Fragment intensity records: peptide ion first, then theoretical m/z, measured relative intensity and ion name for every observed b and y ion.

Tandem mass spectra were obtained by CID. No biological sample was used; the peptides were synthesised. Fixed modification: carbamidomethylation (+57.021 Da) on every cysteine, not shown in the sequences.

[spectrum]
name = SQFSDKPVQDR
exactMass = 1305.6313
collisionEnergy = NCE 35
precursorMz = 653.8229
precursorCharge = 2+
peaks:
1132.527; 24 = b10 / 1091.548; 21 = y9 / 1017.500; 4 = b9 / 944.480; 28 = y8 / 889.441; 3 = b8
857.448; 14 = y7 / 790.373; 1 = b7 / 742.421; 53 = y6 / 693.320; 6 = b6 / 614.326; 100 = y5
610.307; 7 = y10^2+ / 566.767; 6 = b10^2+ / 565.225; 18 = b5 / 546.278; 56 = y9^2+ / 517.273; 3 = y4
509.254; 1 = b9^2+ / 472.743; 4 = y8^2+ / 450.198; 4 = b4 / 429.227; 1 = y7^2+ / 418.204; 6 = y3
371.714; 4 = y6^2+ / 363.166; 13 = b3 / 347.164; 1 = b6^2+ / 290.146; 5 = y2 / 216.098; 19 = b2

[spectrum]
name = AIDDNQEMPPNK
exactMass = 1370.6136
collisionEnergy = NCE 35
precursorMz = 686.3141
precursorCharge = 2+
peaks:
1225.515; 7 = b11 / 1187.500; 8 = y10 / 1072.473; 3 = y9 / 1014.420; 2 = b9 / 957.446; 3 = y8
917.367; 48 = b8 / 843.403; 3 = y7 / 786.326; 6 = b7 / 715.344; 5 = y6 / 657.284; 5 = b6
650.796; 4 = y11^2+ / 594.253; 8 = y10^2+ / 586.302; 14 = y5 / 529.225; 2 = b5 / 455.261; 100 = y4
358.208; 3 = y3 / 300.155; 1 = b3

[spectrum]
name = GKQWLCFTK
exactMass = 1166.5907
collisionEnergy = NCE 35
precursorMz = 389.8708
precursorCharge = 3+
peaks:
668.344; 5 = y5 / 613.346; 7 = b5 / 555.260; 100 = y4 / 511.250; 4 = b8^2+ / 500.262; 14 = b4
491.744; 5 = y7^2+ / 460.726; 2 = b7^2+ / 427.715; 4 = y6^2+ / 395.229; 14 = y3 / 334.675; 12 = y5^2+
314.182; 2 = b3 / 307.176; 62 = b5^2+ / 278.133; 21 = y4^2+ / 250.634; 5 = b4^2+ / 248.160; 7 = y2
198.118; 4 = y3^2+ / 186.124; 7 = b2 / 147.113; 4 = y1

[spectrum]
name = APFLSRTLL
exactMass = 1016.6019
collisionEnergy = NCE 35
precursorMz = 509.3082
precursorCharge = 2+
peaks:
886.515; 17 = b8 / 849.519; 47 = y7 / 773.430; 13 = b7 / 702.451; 46 = y6 / 672.383; 8 = b6
589.367; 74 = y5 / 502.335; 10 = y4 / 473.790; 100 = y8^2+ / 443.761; 81 = b8^2+ / 429.250; 65 = b4
425.263; 32 = y7^2+ / 387.219; 9 = b7^2+ / 351.729; 1 = y6^2+ / 346.234; 6 = y3 / 316.166; 19 = b3
245.186; 8 = y2 / 169.097; 10 = b2

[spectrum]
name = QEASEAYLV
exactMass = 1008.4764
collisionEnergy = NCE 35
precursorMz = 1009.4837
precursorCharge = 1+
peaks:
892.405; 100 = b8 / 881.425; 2 = y8 / 779.321; 48 = b7 / 752.383; 4 = y7 / 681.345; 5 = y6
616.257; 13 = b6 / 594.313; 2 = y5 / 545.220; 7 = b5 / 465.271; 1 = y4 / 416.178; 2 = b4
394.234; 2 = y3 / 329.146; 7 = b3

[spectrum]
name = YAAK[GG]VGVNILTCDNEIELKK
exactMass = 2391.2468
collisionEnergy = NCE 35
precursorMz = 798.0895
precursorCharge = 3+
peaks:
1362.693; 5 = y11 / 1249.609; 13 = y10 / 1244.700; 1 = b11 / 1148.562; 13 = y9 / 1143.652; 3 = b10
1115.099; 5 = y19^2+ / 1079.580; 19 = y18^2+ / 1059.530; 1 = b18^2+ / 1044.062; 27 = y17^2+ / 1030.568; 4 = b9
1002.988; 2 = b17^2+ / 988.531; 4 = y8 / 922.993; 100 = y16^2+ / 917.484; 3 = b8 / 881.925; 1 = b15^2+
873.504; 57 = y7 / 844.948; 5 = y14^2+ / 803.441; 2 = b7 / 760.382; 32 = b13^2+ / 759.461; 4 = y6
738.392; 4 = y12^2+ / 704.373; 2 = b6 / 681.850; 6 = y11^2+ / 647.351; 17 = b5 / 630.419; 3 = y5
625.308; 8 = y10^2+ / 622.854; 3 = b11^2+ / 574.784; 3 = y9^2+ / 548.283; 12 = b4 / 517.334; 4 = y4
515.788; 1 = b9^2+ / 494.769; 1 = y8^2+ / 437.256; 2 = y7^2+ / 388.292; 3 = y3 / 306.145; 2 = b3
275.208; 1 = y2 / 235.108; 2 = b2

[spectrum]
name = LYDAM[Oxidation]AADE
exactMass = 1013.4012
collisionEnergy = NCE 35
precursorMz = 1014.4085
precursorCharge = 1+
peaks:
901.324; 3 = y8 / 867.355; 100 = b8 / 752.328; 67 = b7 / 738.261; 8 = y7 / 681.291; 36 = b6
623.234; 6 = y6 / 610.254; 25 = b5 / 552.197; 14 = y5 / 463.219; 3 = b4 / 405.162; 7 = y4
392.182; 2 = b3 / 334.124; 4 = y3